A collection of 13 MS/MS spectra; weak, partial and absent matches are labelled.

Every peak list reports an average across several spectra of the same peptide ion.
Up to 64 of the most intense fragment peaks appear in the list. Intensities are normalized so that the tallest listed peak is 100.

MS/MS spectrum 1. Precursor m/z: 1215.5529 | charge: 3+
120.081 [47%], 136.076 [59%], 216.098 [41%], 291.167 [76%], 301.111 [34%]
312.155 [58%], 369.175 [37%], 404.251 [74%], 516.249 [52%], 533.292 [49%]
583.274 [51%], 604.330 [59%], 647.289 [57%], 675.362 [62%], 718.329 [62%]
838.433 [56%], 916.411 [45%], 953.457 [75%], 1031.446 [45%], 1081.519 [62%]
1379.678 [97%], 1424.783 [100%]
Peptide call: AMLEAMM[+15.9949]AAPVGDDVYGDDPTVNALQDYAAELSGK - 80%; or AMLEAM[+15.9949]MAAPVGDDVYGDDPTVNALQDYAAELSGK - 10%
The doubt is over which residue is modified.
Assignments, taking the likeliest candidate:
1379.678  y13
291.167  y3
953.457  y9
404.251  y4
675.362  y7
1081.519  y10
136.076  imm. Y
604.330  y6
647.289  b6
838.433  y8
516.249  b5
583.274  internal-PVGDDV
533.292  y5
369.175  internal-PVGD

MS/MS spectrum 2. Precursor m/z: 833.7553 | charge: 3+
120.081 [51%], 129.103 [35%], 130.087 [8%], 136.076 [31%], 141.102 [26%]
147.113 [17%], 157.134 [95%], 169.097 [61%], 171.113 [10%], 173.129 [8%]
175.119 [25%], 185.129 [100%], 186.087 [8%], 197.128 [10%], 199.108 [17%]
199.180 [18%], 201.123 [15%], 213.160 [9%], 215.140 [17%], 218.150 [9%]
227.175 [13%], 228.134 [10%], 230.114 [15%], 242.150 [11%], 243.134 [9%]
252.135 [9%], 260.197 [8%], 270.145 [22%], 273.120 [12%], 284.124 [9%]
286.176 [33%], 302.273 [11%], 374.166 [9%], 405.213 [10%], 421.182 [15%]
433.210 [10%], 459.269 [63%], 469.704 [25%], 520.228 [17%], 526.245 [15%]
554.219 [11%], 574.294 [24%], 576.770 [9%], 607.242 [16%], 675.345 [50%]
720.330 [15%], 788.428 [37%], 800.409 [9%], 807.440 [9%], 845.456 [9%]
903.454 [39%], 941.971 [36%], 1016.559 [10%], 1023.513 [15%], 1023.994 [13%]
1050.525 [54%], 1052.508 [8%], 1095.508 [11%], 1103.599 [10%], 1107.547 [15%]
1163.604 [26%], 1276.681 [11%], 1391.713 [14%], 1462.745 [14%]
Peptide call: AITPAYPAN[+0.9840]HADIIFDITDGNLR - 99%
Assignments:
185.129  b2
157.134  a2
459.269  y4
169.097  internal-PA
1050.525  y9
120.081  imm. F
675.345  y6
903.454  y8
788.428  y7
941.971  y17++
286.176  b3
136.076  imm. Y
141.102  internal-PA-CO
1163.604  y10
175.119  y1
574.294  y5
270.145  internal-TPA
199.180  internal-II-CO
215.140  internal-IT
199.108  internal-TP
607.242  internal-PAN[+0.9840]HAD
1023.513  y18++
421.182  internal-PAN[+0.9840]H
1107.547  y20++
1391.713  y12
1462.745  y13
227.175  internal-II
1276.681  y11
197.128  internal-IT-H2O
433.210  internal-TPAY
228.134  internal-NL
171.113  internal-TP-CO
800.409  y14++
284.124  internal-PAN[+0.9840]
252.135  internal-TPA-H2O

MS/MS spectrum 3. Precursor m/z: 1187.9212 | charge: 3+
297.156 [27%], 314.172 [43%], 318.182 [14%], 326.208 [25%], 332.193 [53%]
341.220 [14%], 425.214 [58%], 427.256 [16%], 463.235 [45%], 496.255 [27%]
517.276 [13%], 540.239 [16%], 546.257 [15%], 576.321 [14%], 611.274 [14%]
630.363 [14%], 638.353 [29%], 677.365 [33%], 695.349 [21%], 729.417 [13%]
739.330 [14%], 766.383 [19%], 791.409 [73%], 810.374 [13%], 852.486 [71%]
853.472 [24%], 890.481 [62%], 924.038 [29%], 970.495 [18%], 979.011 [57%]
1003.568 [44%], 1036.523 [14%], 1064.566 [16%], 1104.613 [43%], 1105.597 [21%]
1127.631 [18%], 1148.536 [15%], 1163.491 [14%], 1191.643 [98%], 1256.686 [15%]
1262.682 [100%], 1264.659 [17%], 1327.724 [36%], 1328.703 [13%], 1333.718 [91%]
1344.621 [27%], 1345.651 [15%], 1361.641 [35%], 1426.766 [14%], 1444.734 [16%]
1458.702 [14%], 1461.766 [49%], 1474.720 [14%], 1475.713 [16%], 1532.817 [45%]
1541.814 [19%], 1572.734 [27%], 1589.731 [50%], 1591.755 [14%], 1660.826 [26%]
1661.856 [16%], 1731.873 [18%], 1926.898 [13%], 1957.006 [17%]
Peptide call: AELLSYQDNNNVLDP[+15.9949]QAQAQAASTLVNTLMGQK - 99%
Assignments:
1262.682  y12
1191.643  y11
1333.718  y13
791.409  y7
890.481  y8
332.193  y3
1589.731  b14
1461.766  y14
1532.817  y15
463.235  y4
1003.568  y9
314.172  b3
1104.613  y10
1361.641  b12
1344.621  b12-NH3
1572.734  b14-NH3
1264.659  y24++
427.256  b4
1475.713  b13 isotope
1444.734  y14-NH3
1148.536  b10
576.321  y5
1474.720  b13

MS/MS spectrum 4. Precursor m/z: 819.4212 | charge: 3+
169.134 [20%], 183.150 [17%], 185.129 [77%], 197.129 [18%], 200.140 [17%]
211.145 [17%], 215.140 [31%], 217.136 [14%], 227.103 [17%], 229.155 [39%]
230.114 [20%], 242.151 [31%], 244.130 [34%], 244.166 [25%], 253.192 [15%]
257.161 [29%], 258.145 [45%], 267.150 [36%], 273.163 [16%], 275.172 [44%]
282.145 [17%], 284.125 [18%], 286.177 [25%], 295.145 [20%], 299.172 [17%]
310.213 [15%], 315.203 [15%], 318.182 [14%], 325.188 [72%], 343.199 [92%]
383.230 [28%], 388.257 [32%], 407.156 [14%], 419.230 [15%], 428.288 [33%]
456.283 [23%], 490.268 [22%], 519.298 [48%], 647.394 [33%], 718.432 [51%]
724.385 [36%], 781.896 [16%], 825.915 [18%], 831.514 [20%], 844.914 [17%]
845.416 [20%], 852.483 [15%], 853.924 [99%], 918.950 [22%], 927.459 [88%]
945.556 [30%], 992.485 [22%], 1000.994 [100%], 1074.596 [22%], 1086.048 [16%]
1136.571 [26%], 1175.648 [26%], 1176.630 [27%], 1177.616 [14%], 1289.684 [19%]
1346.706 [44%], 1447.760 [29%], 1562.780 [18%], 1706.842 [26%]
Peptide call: AITGIFFGSDTGNTENIAKMIQK - 99%
Assignments:
1000.994  y18++
853.924  y16++
343.199  b4
927.459  y17++
185.129  b2
325.188  b4-H2O
718.432  y6
519.298  y4
258.145  y2-NH3
1346.706  y12
275.172  y2
267.150  internal-FF-CO
724.385  y13++
428.288  a5
647.394  y5
388.257  y3
215.140  internal-IT
242.151  internal-IQ
945.556  y8
257.161  y2-H2O
1447.760  y13
1175.648  y10
1136.571  y21++
1706.842  y16
286.177  b3
456.283  b5
1074.596  y9
918.950  y17-NH3++
992.485  y18-NH3++
845.416  y16-NH3++
295.145  internal-FF
831.514  y7
1289.684  y11
197.129  internal-IT-H2O
1562.780  y14
299.172  internal-NIA
200.140  internal-AK
844.914  y16-H2O++
781.896  y14++
1086.048  y20++
419.230  internal-TGIF
315.203  a4
407.156  internal-FGSD
318.182  internal-GIF

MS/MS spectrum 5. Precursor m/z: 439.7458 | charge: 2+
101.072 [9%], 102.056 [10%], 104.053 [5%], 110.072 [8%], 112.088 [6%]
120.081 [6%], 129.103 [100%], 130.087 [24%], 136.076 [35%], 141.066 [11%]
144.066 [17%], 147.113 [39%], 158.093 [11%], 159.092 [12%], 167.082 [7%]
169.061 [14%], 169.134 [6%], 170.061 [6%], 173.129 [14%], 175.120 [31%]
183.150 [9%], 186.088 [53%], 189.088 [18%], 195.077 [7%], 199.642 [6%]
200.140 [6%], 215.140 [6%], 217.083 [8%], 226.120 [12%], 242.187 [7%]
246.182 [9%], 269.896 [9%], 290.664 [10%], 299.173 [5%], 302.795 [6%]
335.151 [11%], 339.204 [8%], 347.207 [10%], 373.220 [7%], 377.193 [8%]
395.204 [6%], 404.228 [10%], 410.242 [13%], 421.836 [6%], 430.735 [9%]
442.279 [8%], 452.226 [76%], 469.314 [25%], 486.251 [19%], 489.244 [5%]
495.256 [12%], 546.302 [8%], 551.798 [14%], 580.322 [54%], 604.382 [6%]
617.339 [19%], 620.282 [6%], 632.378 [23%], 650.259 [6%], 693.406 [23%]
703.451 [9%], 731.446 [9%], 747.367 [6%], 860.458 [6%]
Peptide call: ANLKGYGR - 99%
Assignments:
452.226  y4
580.322  y5
186.088  b2
136.076  imm. Y
175.120  y1
693.406  y6
169.061  b2-NH3
410.242  b4-NH3
158.093  a2
347.207  y6++
404.228  y7++
290.664  y5++
377.193  y3-H2O
395.204  y3
112.088  imm. R-NH3
299.173  b3

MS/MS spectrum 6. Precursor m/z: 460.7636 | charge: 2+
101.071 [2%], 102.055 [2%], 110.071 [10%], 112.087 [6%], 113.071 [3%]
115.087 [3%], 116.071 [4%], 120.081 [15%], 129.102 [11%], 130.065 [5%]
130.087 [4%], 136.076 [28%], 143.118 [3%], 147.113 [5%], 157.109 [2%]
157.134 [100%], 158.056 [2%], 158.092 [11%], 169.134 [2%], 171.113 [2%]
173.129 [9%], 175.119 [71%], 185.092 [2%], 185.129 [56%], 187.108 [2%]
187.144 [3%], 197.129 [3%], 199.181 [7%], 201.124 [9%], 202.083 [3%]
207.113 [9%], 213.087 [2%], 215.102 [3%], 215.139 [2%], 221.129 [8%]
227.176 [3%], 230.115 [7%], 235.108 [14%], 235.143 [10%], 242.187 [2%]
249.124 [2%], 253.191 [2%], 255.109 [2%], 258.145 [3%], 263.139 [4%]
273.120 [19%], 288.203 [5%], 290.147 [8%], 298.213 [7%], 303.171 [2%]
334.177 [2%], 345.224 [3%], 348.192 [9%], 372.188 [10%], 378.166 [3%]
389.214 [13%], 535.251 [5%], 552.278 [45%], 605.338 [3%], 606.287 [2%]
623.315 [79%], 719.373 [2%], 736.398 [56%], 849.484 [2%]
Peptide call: ALLAYVDR - 99%
Assignments:
157.134  a2
623.315  y5
175.119  y1
185.129  b2
736.398  y6
552.278  y4
136.076  imm. Y
273.120  y2-NH3
235.108  internal-AY
389.214  y3
158.092  y1-NH3
372.188  y3-NH3
235.143  internal-YV-CO
348.192  internal-LAY
207.113  internal-AY-CO
290.147  y2
298.213  b3
199.181  internal-LL-CO
112.087  imm. R-NH3
535.251  y4-NH3
263.139  internal-YV
227.176  internal-LL
215.102  internal-VD
378.166  internal-YVD
157.109  y1-H2O
606.287  y5-NH3
334.177  internal-AYV
849.484  y7
187.108  internal-VD-CO
719.373  y6-NH3

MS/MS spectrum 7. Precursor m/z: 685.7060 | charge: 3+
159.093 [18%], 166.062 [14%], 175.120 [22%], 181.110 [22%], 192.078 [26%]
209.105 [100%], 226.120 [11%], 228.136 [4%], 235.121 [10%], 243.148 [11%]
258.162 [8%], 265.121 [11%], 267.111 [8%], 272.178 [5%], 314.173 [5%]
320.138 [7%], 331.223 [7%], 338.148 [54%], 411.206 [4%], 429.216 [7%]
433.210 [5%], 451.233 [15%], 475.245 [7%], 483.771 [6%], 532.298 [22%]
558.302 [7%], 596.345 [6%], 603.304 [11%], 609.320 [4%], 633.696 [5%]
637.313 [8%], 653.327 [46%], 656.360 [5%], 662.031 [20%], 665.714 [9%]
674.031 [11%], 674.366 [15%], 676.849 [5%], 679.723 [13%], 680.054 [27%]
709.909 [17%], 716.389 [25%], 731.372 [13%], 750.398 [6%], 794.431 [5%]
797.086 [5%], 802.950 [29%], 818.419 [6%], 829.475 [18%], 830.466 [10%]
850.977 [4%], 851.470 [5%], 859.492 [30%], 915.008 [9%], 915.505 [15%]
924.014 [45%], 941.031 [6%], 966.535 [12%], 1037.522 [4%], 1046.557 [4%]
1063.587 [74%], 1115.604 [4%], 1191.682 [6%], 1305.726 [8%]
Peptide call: AHELWLNKPHILQHYR - 99%
Assignments:
209.105  b2
1063.587  y8
338.148  b3
924.014  y14++
802.950  y12++
716.389  y5
532.298  y8++
175.120  y1
181.110  a2
662.031  y15+++
159.093  imm. W
829.475  y6
709.909  y11++
451.233  b4
915.505  y14-NH3++
966.535  y7
226.120  b4++
603.304  y4
243.148  internal-NK
830.466  y6 isotope
235.121  internal-PH
915.008  y14-H2O++
637.313  b5
1305.726  y10
267.111  internal-HE
429.216  internal-ELW
475.245  y3
320.138  b3-H2O
750.398  b6
596.345  y9++
483.771  y7++
1191.682  y9
794.431  y12-NH3++
609.320  a5
228.136  internal-LN
1046.557  y8-NH3
411.206  internal-ELW-H2O

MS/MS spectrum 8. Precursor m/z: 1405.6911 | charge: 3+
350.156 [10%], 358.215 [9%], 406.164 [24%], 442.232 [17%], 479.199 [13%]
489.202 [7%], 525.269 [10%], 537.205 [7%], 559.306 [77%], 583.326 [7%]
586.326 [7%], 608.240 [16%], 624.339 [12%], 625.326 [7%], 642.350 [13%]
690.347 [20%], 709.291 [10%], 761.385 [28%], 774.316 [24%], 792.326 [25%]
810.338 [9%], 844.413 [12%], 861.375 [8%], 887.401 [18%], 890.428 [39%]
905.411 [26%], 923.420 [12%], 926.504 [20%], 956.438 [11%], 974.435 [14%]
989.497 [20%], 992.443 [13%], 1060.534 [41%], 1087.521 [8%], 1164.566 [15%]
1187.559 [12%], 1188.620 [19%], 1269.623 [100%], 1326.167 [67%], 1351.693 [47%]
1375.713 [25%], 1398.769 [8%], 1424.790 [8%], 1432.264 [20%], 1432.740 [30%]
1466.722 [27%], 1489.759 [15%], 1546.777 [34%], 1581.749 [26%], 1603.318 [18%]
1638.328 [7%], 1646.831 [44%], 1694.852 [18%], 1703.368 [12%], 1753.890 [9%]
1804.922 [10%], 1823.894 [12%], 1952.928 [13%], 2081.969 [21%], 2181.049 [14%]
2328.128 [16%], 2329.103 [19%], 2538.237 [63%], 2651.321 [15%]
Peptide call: AMFEETTLSLNDLVLPIFVEEEIDDYKAVEAMPGVMR - 99%
Assignments:
1269.623  y22++
559.306  y5
1326.167  y23++
2538.237  y22
1351.693  y12
1646.831  y29++
1060.534  y10
890.428  y8
1546.777  y27++
761.385  y7
1466.722  y13
1581.749  y14
905.411  b8-H2O
1375.713  y24++
792.326  b7-H2O
406.164  internal-FEE
2081.969  y18
690.347  y6
989.497  y9
1188.620  y11
2329.103  y20 isotope
1694.852  y15
1603.318  y28++
442.232  internal-NDLV
2328.128  y20
608.240  b5
1489.759  y26++
2651.321  y23
1164.566  y20++
2181.049  y19
992.443  b9-H2O
1952.928  y17
479.199  b4
1823.894  y16
923.420  b8
1703.368  y30++
709.291  b6
350.156  b3
358.215  internal-PIF
1753.890  y31++
810.338  b7
537.205  internal-MFEE
586.326  internal-PIFVE
1638.328  y29-NH3++

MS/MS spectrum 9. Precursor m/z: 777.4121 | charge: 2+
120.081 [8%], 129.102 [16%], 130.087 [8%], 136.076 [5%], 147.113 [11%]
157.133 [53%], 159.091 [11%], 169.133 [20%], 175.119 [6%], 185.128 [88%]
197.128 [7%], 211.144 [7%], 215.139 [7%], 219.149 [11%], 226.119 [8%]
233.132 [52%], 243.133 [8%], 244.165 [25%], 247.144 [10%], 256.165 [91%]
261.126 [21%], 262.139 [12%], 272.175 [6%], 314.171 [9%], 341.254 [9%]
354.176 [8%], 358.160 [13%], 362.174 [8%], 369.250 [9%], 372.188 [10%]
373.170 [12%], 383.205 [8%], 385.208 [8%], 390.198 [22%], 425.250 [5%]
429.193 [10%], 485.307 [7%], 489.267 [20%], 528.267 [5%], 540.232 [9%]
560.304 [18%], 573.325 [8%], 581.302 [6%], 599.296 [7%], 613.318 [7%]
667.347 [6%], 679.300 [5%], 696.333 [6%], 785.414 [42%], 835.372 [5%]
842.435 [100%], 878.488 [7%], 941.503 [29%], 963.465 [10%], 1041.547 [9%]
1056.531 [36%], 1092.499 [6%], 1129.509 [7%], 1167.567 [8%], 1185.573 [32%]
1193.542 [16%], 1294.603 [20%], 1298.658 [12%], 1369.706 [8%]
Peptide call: ALALEDVGPQAVQDK - 99%
Assignments:
842.435  y8
256.165  b3
185.128  b2
157.133  a2
785.414  y7
1056.531  y10
1185.573  y11
941.503  y9
390.198  y3
489.267  y4
560.304  y5
129.102  y1-H2O
358.160  internal-LED
373.170  y3-NH3
1298.658  y12
262.139  y2
147.113  y1
429.193  internal-ALED
372.188  y3-H2O
341.254  a4
314.171  internal-ALE
369.250  b4
243.133  internal-LE
226.119  internal-PQ
354.176  internal-GPQA
1369.706  y13
1167.567  y11-H2O
130.087  y1-NH3
215.139  internal-LE-CO
613.318  b6

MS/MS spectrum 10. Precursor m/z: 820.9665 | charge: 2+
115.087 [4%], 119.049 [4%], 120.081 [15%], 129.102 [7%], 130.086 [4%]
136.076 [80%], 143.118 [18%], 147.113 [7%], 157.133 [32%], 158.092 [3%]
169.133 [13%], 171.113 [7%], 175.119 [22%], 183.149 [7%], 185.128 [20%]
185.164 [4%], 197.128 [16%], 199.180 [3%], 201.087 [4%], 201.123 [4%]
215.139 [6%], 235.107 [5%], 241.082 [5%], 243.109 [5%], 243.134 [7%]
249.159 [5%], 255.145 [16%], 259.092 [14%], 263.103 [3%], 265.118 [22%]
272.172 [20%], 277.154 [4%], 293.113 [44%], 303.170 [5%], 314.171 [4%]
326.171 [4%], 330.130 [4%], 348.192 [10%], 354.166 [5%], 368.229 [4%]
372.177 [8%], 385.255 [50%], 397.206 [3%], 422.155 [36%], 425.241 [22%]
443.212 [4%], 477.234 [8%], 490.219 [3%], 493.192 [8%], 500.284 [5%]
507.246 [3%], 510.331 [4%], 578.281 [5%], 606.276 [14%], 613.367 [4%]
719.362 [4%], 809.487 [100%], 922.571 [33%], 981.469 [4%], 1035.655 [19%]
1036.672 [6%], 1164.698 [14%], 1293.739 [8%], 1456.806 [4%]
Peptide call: AIYEEIIPVLDLPR - 99%
Assignments:
809.487  y7
136.076  imm. Y
385.255  y3
293.113  internal-YE
422.155  internal-YEE
922.571  y8
157.133  a2
425.241  internal-PVLD
175.119  y1
265.118  internal-YE-CO
272.172  y2
185.128  b2
1035.655  y9
255.145  y2-NH3
197.128  internal-PV
259.092  internal-EE
606.276  b5
1164.698  y10
169.133  internal-PV-CO
348.192  b3
1293.739  y11
477.234  b4
372.177  internal-EEI
243.134  internal-EI
1036.672  y9 isotope
215.139  internal-EI-CO
249.159  internal-IY-CO
241.082  internal-EE-H2O
354.166  internal-EEI-H2O
500.284  y4
578.281  a5
277.154  internal-IY
719.362  b6
1456.806  y12
326.171  internal-DLP
613.367  y5
368.229  y3-NH3
158.092  y1-NH3

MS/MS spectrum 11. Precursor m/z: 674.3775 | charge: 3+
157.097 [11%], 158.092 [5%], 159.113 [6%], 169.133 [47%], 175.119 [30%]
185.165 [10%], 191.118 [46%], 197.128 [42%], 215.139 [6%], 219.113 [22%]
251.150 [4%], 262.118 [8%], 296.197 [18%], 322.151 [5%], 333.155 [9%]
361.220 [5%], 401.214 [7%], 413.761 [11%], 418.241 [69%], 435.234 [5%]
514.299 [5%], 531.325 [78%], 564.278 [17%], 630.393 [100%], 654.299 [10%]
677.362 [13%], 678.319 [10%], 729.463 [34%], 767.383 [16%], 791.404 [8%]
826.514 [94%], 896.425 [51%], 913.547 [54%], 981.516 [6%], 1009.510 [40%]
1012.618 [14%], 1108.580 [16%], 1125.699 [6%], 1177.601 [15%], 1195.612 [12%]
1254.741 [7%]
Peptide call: AFNPSHLEIVSPVVIGSVR - 99%
Assignments:
630.393  y6
826.514  y8
531.325  y5
418.241  y4
913.547  y9
896.425  b8
169.133  internal-PV-CO
191.118  a2
197.128  internal-PV
1009.510  b9
729.463  y7
175.119  y1
219.113  b2
296.197  internal-PVV
564.278  internal-PSHLE
1108.580  b10
767.383  b7
1177.601  b11-H2O
1012.618  y10
677.362  internal-PSHLEI
1195.612  b11
413.761  y8++
654.299  b6
333.155  b3
262.118  internal-FN
1254.741  y12
401.214  y4-NH3
981.516  a9
1125.699  y11
361.220  y3
435.234  internal-PSHL
322.151  internal-PSH
514.299  y5-NH3
158.092  y1-NH3
251.150  internal-HL

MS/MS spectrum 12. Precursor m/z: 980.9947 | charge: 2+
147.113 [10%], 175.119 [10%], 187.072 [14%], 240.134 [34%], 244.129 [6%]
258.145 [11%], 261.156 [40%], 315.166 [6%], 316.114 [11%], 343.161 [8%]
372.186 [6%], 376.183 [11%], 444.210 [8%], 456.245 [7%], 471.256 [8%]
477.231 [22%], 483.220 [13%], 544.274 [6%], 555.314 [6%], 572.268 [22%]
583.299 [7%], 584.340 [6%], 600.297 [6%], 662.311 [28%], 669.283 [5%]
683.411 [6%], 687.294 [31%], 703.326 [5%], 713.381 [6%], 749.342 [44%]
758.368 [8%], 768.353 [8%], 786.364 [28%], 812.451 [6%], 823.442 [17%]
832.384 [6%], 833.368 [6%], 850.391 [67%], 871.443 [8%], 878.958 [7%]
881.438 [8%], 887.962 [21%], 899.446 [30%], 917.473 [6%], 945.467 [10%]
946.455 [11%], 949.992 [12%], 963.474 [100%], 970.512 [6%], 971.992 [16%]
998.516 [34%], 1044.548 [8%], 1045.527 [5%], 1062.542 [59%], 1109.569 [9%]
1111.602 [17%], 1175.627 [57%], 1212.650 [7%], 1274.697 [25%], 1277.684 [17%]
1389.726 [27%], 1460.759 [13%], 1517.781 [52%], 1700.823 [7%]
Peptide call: ADEKGADVLVLTSGQTDNK - 99%
Assignments:
963.474  y9
850.391  y8
1062.542  y10
1175.627  y11
1517.781  y15
749.342  y7
261.156  y2
240.134  internal-EK-H2O
998.516  b10
687.294  b7
899.446  b9
786.364  b8
662.311  y6
1389.726  y13
1274.697  y12
477.231  y4
572.268  b6
887.962  y17++
823.442  y16++
1111.602  b11
971.992  precursor-H2O++
187.072  b2
1460.759  y14
483.220  b5-H2O
376.183  y3
946.455  y9-NH3
258.145  internal-EK
316.114  b3
147.113  y1
444.210  b4
881.438  b9-H2O
768.353  b8-H2O
871.443  a9
758.368  a8
343.161  internal-GADV
1700.823  b17
1212.650  b12
878.958  y17-H2O++
244.129  y2-NH3
833.368  y8-NH3
970.512  a10
315.166  internal-EKG
832.384  y8-H2O
544.274  a6
372.186  internal-KGAD
669.283  b7-H2O

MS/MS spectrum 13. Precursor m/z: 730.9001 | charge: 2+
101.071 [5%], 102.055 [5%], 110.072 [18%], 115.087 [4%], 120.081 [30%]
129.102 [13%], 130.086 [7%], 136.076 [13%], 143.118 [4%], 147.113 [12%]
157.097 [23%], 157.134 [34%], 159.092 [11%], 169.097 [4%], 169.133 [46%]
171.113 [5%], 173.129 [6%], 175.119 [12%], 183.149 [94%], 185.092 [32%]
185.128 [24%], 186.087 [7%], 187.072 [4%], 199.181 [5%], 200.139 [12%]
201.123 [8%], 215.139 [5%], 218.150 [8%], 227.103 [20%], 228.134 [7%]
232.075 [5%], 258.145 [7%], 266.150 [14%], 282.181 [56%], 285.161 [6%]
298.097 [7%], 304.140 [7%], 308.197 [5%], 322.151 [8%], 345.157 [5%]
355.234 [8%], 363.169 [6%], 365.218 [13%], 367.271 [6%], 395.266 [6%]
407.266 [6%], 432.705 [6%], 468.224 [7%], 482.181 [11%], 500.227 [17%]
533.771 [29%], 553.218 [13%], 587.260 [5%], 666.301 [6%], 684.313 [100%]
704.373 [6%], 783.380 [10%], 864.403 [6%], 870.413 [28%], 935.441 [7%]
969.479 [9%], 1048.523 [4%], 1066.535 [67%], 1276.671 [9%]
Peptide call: ALPLPVSVPSHC[+57.0215]AL - 99%
Assignments:
684.313  y6
1066.535  y10
282.181  b3
157.134  a2
185.092  internal-PS
533.771  y10++
870.413  y8
185.128  b2
157.097  internal-PS-CO
110.072  imm. H
500.227  y4
553.218  internal-PSHC[+57.0215]A
482.181  internal-PSHC[+57.0215]
783.380  y7
969.479  y9
1276.671  y12
322.151  internal-PSH
304.140  internal-PSH-H2O
298.097  internal-HC[+57.0215]
363.169  y3
367.271  a4
666.301  y6-H2O
407.266  internal-PLPV
395.266  b4
587.260  y5
232.075  internal-C[+57.0215]A
308.197  internal-PLP
345.157  y3-H2O
1048.523  y10-H2O

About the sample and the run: The sample was taken from Escherichia coli. Note that fragmentation was by HCD.